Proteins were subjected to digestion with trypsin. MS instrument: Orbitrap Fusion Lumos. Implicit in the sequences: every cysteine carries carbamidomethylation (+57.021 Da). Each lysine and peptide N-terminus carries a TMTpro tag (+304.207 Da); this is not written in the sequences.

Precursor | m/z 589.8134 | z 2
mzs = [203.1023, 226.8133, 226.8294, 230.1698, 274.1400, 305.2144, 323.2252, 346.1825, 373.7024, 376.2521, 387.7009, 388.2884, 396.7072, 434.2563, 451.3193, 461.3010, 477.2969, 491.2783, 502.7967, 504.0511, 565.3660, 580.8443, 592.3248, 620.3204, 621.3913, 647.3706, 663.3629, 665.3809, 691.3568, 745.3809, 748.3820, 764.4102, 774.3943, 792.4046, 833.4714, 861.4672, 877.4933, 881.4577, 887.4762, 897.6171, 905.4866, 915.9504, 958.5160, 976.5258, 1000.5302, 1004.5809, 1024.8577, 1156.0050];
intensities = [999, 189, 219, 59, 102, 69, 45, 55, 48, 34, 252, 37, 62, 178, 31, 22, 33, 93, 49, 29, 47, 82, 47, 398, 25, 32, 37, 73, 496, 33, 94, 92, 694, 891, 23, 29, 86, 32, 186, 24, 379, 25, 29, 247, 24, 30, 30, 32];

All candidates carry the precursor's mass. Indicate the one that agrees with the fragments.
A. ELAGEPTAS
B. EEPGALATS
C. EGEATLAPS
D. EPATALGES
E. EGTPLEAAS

The answer is C. A count of matched b and y ions gives 2 for A, 2 for B, 9 for C, 2 for D and 4 for E.

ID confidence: confident
Fragment annotation:
y2 203.1023
y3 274.1400
tag ion 305.2144
b1 434.2563
b2 491.2783
a3 592.3248
b3 620.3204
a4 663.3629
b4 691.3568
a5 764.4102
b5-H2O 774.3943
b5 792.4046
a6 877.4933
b6-H2O 887.4762
b6 905.4866
b7-H2O 958.5160
b7 976.5258